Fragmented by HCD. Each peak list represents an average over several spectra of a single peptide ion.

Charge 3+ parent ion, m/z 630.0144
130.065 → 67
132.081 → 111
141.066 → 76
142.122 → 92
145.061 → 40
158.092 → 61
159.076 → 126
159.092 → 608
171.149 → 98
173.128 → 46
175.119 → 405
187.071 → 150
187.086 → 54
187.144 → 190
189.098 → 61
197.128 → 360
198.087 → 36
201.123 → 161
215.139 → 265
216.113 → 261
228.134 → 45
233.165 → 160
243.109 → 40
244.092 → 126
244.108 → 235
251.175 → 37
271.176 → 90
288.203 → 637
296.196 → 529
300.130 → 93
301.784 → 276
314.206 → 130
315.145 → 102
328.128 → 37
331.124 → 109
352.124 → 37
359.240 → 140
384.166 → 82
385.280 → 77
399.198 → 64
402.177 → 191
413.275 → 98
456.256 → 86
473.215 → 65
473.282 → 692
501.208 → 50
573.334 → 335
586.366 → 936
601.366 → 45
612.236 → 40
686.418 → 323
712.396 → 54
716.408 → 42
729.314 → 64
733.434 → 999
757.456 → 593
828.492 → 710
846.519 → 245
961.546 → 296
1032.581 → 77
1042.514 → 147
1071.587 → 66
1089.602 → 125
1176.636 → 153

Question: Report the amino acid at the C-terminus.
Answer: Arginine (R)

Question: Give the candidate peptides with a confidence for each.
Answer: ITVVGGGQSGADLFLNALR
Probability: 0.99

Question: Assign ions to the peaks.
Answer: 145.061 [internal SG] | 158.092 [y1-NH3] | 159.076 [internal AD-CO] | 173.128 [internal TV-CO] | 175.119 [y1] | 187.071 [internal AD] | 187.144 [a2] | 197.128 [b2-H2O] | 201.123 [internal TV] | 215.139 [b2] | 228.134 [internal LN] | 243.109 [internal GGQ] | 244.092 [internal GAD] | 271.176 [y2-NH3] | 288.203 [y2] | 296.196 [b3-H2O] | 300.130 [internal GGGQ] | 314.206 [b3] | 331.124 [internal SGAD] | 359.240 [y3] | 385.280 [a4] | 413.275 [b4] | 456.256 [y4-NH3] | 473.282 [y4] | 586.366 [y5] | 712.396 [b8] | 716.408 [y6-NH3] | 733.434 [y6] | 846.519 [y7] | 961.546 [y8] | 1032.581 [y9] | 1042.514 [b12] | 1071.587 [y10-H2O] | 1089.602 [y10] | 1176.636 [y11]

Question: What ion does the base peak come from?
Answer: You are looking at y6 at m/z 733.434, which corresponds to the last 6 residues (FLNALR), charge 1+.

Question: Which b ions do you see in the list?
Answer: b2, b3, b4, b8 and b12.